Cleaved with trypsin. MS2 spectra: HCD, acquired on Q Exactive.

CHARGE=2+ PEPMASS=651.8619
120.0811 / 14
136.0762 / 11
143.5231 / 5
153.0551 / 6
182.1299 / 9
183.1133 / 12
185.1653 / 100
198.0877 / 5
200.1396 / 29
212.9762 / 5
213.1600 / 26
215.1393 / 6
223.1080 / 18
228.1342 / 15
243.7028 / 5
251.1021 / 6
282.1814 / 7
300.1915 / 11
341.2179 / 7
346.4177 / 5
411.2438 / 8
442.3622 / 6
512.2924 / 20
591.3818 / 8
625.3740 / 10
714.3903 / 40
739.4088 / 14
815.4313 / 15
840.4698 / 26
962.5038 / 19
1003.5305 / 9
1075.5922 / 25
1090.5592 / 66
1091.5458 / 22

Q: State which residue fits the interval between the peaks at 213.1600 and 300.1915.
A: Between the peaks lies a gap of 87.0315, matching serine (S), for which the residue mass is 87.0320.

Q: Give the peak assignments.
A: y4 = 411.2438, y5 = 512.2924, y6 = 625.3740, y7 = 739.4088, y8 = 840.4698, y9 = 1003.5305, y10 = 1090.5592, b2 = 213.1600, b3 = 300.1915, b3-H2O = 282.1814, a2 = 185.1653, internal-NL-CO = 200.1396, internal-LT = 215.1393, internal-SY-CO = 223.1080, internal-NL = 228.1342, internal-SY = 251.1021, Y immonium = 136.0762

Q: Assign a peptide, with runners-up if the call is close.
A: LVSYTNLTQGAK(+8) (99%)

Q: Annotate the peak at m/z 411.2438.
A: At m/z 411.2438: y4, corresponding to the last 4 residues (QGAK), charge 1+.